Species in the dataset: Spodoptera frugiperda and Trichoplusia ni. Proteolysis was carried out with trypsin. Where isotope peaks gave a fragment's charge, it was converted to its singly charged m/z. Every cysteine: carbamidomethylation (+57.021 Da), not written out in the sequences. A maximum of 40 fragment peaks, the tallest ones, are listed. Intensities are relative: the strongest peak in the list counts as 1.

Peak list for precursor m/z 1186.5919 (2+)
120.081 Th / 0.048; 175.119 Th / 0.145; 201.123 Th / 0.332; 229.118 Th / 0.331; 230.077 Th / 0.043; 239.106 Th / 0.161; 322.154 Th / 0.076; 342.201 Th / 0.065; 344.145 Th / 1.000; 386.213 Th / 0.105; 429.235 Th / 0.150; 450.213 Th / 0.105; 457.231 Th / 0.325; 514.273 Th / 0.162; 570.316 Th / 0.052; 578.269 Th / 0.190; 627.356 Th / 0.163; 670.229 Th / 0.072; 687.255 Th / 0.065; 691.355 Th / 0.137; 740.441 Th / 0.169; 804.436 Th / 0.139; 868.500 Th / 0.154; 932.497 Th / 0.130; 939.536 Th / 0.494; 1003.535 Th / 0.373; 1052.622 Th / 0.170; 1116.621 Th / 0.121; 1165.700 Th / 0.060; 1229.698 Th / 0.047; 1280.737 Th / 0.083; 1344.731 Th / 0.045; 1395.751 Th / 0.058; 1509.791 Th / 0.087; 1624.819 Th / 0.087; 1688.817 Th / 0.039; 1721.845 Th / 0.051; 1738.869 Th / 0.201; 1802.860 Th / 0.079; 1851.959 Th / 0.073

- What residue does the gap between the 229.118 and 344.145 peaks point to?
  gap=115.027; residue=aspartate (D); residue mass=115.027

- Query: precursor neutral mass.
  The m/z less the proton mass (1.00728), all multiplied by 2, is 2371.169 Da.

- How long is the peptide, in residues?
  A total of 20 residues.

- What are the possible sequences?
  DIDIINDNDDLIAQLLQQM(ox)R
Estimated confidence: high
Other candidates: none

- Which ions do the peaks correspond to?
  y(1) = 175.119 | a(2) = 201.123 | b(2) = 229.118 | int(ND) = 230.077 | y(2) = 322.154 | int(IDI) = 342.201 | b(3) = 344.145 | y(3)-CH4SO = 386.213 | a(4) = 429.235 | y(3) = 450.213 | b(4) = 457.231 | y(4)-CH4SO = 514.273 | b(5) = 570.316 | y(4) = 578.269 | y(5)-CH4SO = 627.356 | y(5) = 691.355 | y(6)-CH4SO = 740.441 | y(6) = 804.436 | y(7)-CH4SO = 868.500 | y(7) = 932.497 | y(8)-CH4SO = 939.536 | y(8) = 1003.535 | y(9)-CH4SO = 1052.622 | y(9) = 1116.621 | y(10)-CH4SO = 1165.700 | y(10) = 1229.698 | y(11)-CH4SO = 1280.737 | y(11) = 1344.731 | y(12)-CH4SO = 1395.751 | y(13)-CH4SO = 1509.791 | y(14)-CH4SO = 1624.819 | y(14) = 1688.817 | y(15)-CH4SO = 1738.869 | y(15) = 1802.860 | y(16)-CH4SO = 1851.959